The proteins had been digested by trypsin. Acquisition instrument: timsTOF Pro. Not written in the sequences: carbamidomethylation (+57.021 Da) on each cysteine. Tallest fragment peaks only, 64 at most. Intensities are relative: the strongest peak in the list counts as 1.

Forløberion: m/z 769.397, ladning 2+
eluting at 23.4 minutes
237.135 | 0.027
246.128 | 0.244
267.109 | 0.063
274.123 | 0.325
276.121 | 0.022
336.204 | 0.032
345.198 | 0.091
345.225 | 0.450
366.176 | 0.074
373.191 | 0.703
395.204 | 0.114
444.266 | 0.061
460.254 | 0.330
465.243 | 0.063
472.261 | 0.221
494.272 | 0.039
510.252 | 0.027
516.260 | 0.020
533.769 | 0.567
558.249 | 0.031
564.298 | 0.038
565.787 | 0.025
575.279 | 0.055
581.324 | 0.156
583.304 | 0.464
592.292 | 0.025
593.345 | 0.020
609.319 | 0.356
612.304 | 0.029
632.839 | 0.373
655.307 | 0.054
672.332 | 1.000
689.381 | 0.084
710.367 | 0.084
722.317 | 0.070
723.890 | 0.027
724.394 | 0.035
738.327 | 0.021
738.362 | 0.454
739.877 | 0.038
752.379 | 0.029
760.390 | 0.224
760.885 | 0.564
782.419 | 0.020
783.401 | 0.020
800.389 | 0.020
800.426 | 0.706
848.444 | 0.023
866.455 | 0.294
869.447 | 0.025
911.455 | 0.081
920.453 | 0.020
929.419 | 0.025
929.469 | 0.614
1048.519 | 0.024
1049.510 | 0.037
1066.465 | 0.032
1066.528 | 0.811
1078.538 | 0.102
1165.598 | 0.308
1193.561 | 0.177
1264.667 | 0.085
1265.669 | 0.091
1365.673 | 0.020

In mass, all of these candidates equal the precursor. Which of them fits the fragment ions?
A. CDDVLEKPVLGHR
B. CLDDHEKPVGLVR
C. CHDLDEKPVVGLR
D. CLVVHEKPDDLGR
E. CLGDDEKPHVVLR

The peptide is CLVVHEKPDDLGR (D). Matching b and y ions: 1 for A, 4 for B, 3 for C, 22 for D and 4 for E.

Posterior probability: 0.99
Assigned peaks:
345.225: y3
460.254: y4
575.279: y5
672.332: y6
800.426: y7
929.469: y8
465.243: y8^2+
1066.528: y9
533.769: y9^2+
1165.598: y10
583.304: y10^2+
1264.667: y11
632.839: y11^2+
689.381: y12^2+
274.123: b2
373.191: b3
472.261: b4
609.319: b5
738.362: b6
866.455: b7
1078.538: b9
1193.561: b10
558.249: y5-NH3
655.307: y6-NH3
782.419: y7-H2O
783.401: y7-NH3
911.455: y8-H2O
1048.519: y9-H2O
1049.510: y9-NH3
848.444: b7-H2O
246.128: a2
345.198: a3
444.266: a4
581.324: a5
710.367: a6
760.390: precursor-H2O^2+
760.885: precursor-NH3^2+
237.135: VH internal
267.109: HE internal
336.204: VVH internal
366.176: VHE internal
395.204: HEK internal
494.272: VHEK internal
1265.669: y11 13C